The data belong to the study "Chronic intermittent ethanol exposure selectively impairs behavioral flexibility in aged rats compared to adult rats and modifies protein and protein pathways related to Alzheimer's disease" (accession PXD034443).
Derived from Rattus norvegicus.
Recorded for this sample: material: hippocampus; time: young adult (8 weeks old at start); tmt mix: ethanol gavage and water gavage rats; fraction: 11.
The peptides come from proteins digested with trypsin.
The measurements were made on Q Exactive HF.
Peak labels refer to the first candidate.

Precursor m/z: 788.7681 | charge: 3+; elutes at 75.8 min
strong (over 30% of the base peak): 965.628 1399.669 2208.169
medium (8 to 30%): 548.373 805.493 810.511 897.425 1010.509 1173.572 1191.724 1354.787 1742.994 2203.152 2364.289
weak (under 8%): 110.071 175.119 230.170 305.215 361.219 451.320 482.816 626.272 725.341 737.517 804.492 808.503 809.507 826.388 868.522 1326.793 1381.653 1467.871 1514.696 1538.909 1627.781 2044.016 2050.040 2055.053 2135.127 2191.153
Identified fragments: 175.119 is y1; 305.215 is intact tag; 626.272 is y5; 725.341 is y6; 737.517 is b1; 826.388 is y7; 897.425 is y8; 965.628 is b3; 1010.509 is y9; 1173.572 is y10; 1191.724 is b5; 1326.793 is a6; 1354.787 is b6; 1381.653 is y12-H2O; 1399.669 is y12; 1467.871 is b7; 1514.696 is y13; 1538.909 is b8; 1627.781 is y14; 2364.289 is precursor
Assignment: (+304.21)-K(+304.21)LDPEYIATVC(+57.02)GSFR [99%]
PTMs: a TMTpro tag on the N-terminus, a TMTpro tag on K1 and carbamidomethylation on C11
Elemental formula: C94[13C]14H172N22[15N]4O30S
Precursor mass error: +0.9 ppm
Intensity explained: 61%
Backbone bonds with an ion: 10 of 14
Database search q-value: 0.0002
Residues whose order the peaks leave open: P4-E5, C11-F14